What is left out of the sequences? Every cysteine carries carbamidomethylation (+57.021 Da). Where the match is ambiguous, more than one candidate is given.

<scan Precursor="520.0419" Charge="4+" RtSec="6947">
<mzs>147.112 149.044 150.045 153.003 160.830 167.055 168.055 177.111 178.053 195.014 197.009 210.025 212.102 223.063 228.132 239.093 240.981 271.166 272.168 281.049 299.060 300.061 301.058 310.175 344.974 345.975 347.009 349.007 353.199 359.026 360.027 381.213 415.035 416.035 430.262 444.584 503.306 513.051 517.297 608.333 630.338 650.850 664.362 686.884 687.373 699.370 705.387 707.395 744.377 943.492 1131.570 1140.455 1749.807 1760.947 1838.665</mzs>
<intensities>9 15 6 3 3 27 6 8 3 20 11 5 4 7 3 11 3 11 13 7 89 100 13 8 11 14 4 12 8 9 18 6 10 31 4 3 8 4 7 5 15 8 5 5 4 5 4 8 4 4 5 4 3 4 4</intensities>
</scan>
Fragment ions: b11++ (630.338), y1 (147.112), y12++ (707.395), y6++ (353.199), y2 (310.175), y11++ (650.850), b5 (517.297), y3 (381.213), b12++ (686.884), y5 (608.333), b6 (664.362), y15 (1760.947), b4 (430.262), y6 (705.387)
Best match: KTSLSFLNRPDLPNLAYK (very high, 99%)
Mods: none; Elemental formula: C95H153N25O27; Calculated monoisotopic mass: 2076.1368 Da; Bond coverage: 11 of 17; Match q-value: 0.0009; Specificity: one end was not made by the enzyme; Residues whose order the peaks leave open: K1-S3, N8-D11, N14-L15

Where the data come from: Species in the dataset: Homo sapiens and Mus musculus. Peptides were produced with trypsin as the protease. Tandem mass spectra were obtained on Q Exactive.